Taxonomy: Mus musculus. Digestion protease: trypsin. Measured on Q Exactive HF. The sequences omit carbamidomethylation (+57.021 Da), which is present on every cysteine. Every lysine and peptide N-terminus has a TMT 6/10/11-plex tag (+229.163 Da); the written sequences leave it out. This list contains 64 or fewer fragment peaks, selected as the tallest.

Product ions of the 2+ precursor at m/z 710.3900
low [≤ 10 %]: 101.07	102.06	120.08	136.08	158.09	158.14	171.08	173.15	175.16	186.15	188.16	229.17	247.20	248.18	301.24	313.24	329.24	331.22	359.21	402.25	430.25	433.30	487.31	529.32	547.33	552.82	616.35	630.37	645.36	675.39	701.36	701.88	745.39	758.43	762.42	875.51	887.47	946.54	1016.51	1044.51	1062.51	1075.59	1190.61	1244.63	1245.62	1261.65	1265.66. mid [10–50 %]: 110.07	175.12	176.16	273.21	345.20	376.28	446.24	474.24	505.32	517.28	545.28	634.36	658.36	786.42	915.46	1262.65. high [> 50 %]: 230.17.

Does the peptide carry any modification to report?
None.

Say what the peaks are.
101.07 = imm. Q, 102.06 = imm. E, 230.17 = tag ion, 345.20 = b1, 376.28 = y1, 446.24 = a2, 474.24 = b2, 487.31 = y2-H2O, 505.32 = y2, 517.28 = a3, 545.28 = b3, 616.35 = y3-H2O, 630.37 = a4, 634.36 = y3, 658.36 = b4, 701.88 = p-NH3^2, 745.39 = y4-NH3, 758.43 = a5, 762.42 = y4, 786.42 = b5, 875.51 = y5, 887.47 = a6, 915.46 = b6, 946.54 = y6, 1016.51 = a7, 1044.51 = b7, 1075.59 = y7

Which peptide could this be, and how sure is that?
  DEALQEEK [secure, 99%]

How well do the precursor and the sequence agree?
Calculation gives m/z 710.3902, hence an error of -0.3 ppm.

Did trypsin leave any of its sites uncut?
None.

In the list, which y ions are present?
y1, y2, y3, y4, y5, y6 and y7.

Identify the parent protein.
Golgb1 protein (Golgb1, B2RWW2), residues 82 to 89.